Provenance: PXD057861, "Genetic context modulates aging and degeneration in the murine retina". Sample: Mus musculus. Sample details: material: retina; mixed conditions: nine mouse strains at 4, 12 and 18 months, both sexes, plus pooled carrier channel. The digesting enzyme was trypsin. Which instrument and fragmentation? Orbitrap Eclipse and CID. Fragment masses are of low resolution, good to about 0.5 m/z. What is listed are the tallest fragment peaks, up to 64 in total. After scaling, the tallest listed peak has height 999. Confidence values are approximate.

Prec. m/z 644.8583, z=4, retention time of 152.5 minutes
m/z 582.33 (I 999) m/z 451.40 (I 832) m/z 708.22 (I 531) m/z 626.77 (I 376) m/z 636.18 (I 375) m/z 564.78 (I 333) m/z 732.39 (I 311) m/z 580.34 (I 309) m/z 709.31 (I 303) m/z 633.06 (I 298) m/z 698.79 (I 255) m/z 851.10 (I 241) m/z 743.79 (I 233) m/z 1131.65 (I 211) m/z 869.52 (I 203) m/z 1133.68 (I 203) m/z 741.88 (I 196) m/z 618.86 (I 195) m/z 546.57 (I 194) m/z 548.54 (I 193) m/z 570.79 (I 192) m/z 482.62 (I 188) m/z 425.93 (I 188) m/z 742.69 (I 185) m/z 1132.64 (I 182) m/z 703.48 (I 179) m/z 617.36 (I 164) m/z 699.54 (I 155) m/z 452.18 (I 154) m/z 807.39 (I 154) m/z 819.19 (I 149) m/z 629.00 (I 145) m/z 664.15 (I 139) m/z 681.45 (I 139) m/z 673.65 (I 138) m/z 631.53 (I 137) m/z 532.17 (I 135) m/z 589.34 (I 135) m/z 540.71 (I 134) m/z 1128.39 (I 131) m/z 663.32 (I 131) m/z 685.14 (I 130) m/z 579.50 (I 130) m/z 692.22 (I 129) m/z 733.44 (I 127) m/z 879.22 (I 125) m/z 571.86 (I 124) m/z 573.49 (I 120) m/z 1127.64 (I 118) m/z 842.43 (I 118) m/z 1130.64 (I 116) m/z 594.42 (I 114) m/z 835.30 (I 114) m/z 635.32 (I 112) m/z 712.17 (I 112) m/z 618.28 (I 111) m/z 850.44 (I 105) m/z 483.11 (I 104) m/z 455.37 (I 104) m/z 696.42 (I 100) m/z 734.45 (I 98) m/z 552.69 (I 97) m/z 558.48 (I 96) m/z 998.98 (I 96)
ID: (+304.21)-DIFGLLQAYADGVDLTEK(+304.21) (0.99)
Share of listed intensity explained: 20% | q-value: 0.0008 | Source protein: Arf-GAP with SH3 domain, ANK repeat and PH domain-containing protein 2 (Asap2, Q7SIG6) | Position in protein: 561-578 | Protein's organism: Mus musculus | Neutral mass: 2575.404 Da | Order taken from the database: D1-L5, Q7-A8, A10-L15
Peak identities:
451.40 → y1
580.34 → y2
681.45 → y3
626.77 → y9^2
708.22 → y10^2
807.39 → y12^2
850.44 → b5
998.98 → b16^2